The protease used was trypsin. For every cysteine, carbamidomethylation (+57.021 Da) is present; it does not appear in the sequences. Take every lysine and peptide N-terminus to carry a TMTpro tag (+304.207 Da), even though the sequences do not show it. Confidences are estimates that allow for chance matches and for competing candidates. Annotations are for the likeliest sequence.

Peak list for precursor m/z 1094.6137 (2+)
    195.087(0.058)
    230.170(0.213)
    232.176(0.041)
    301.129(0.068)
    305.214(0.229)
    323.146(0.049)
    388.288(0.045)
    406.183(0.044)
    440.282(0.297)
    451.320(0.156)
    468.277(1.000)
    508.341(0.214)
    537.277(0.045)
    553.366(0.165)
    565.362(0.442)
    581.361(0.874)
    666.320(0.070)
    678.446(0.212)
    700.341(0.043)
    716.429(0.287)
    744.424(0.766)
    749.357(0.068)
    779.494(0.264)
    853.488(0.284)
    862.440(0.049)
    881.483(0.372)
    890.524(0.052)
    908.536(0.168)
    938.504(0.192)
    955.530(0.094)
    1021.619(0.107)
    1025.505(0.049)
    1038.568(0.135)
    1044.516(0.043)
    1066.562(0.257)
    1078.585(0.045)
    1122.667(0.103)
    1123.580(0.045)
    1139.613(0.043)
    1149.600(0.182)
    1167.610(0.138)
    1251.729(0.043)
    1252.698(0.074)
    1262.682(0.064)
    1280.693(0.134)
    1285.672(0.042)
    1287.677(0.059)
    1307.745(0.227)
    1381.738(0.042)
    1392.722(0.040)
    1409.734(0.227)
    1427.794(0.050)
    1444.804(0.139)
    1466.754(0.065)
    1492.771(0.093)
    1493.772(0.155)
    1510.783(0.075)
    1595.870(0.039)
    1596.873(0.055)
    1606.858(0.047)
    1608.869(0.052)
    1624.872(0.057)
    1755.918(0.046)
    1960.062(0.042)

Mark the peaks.
451.320 y(1) +K; 508.341 y(2) +G; 565.362 y(3) +G; 678.446 y(4) +L; 779.494 y(5) +T; 908.536 y(6) +E; 1021.619 y(7) +L; 1122.667 y(8) +T; 1307.745 y(10) +GQ; 1444.804 y(11) +H; 468.277 b(1) +Y; 581.361 b(2) +L; 744.424 b(3) +Y; 881.483 b(4) +H; 938.504 b(5) +G; 1066.562 b(6) +Q; 1167.610 b(7) +T; 1280.693 b(8) +L; 1409.734 b(9) +E; 1510.783 b(10) +T; 890.524 y(6)-H2O; 1149.600 b(7)-H2O; 1262.682 b(8)-H2O; 1392.722 b(9)-NH3; 1492.771 b(10)-H2O; 440.282 a(1); 553.366 a(2); 716.429 a(3); 853.488 a(4); 1038.568 a(6); 1139.613 a(7); 1252.698 a(8); 1381.738 a(9); 195.087 HG internal; 301.129 YH internal; 323.146 HGQ internal; 305.214 cleaved tag; 1493.772 b(10)-H2O isotope

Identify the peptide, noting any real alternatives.
- YLYHGQTLETLGGK, 0.99

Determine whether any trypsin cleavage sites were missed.
No missed cleavages.

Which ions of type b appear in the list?
b1, b2, b3, b4, b5, b6, b7, b8, b9 and b10.